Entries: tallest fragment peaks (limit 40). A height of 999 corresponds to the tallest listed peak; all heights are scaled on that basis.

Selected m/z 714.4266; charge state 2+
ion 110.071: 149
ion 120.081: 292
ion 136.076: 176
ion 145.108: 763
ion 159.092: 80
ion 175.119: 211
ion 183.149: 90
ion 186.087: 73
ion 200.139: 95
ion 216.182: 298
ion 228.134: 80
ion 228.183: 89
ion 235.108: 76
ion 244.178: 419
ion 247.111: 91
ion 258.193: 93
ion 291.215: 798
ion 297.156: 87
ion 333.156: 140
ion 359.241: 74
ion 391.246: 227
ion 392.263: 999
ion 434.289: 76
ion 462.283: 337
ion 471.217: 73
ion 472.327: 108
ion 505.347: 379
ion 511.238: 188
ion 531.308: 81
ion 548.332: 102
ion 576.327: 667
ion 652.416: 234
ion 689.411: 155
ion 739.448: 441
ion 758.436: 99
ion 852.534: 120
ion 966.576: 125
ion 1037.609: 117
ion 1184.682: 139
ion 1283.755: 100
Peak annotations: 291.215 -> y(1); 392.263 -> y(2); 505.347 -> y(3); 652.416 -> y(4); 739.448 -> y(5); 852.534 -> y(6); 966.576 -> y(7); 1037.609 -> y(8); 1184.682 -> y(9); 244.178 -> b(1); 391.246 -> b(2); 462.283 -> b(3); 576.327 -> b(4); 689.411 -> b(5); 758.436 -> b(6)-18; 216.182 -> a(1); 434.289 -> a(3); 548.332 -> a(4); 186.087 -> internal-AN; 200.139 -> internal-NI-28; 228.134 -> internal-NI; 235.108 -> internal-SF; 333.156 -> internal-FAN; 120.081 -> immonium F; 145.108 -> tag ion
Possible identities: {"[iTRAQ4plex]-VFANISFITK[iTRAQ4plex]": "high, 99%"}
Modified residues: an iTRAQ 4-plex tag on the N-terminus and an iTRAQ 4-plex tag on K10 | Formula: C63[13C]6H110N14[15N]2O16 | Error: -2.9 ppm | Explained intensity: 81% | Backbone bonds with an ion: 9 of 9 | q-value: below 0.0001 | Protein match: Ankyrin repeat and EF-hand domain-containing protein 1 (Ankef1, Q9D2J7) | Position in protein: 492-501 | Organism: Mus musculus | Observed mass: 1426.839 Da

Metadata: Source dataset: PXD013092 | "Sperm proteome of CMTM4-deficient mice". Derived from Mus musculus. The peptides come from proteins digested with trypsin. Note that the instrument was Q Exactive.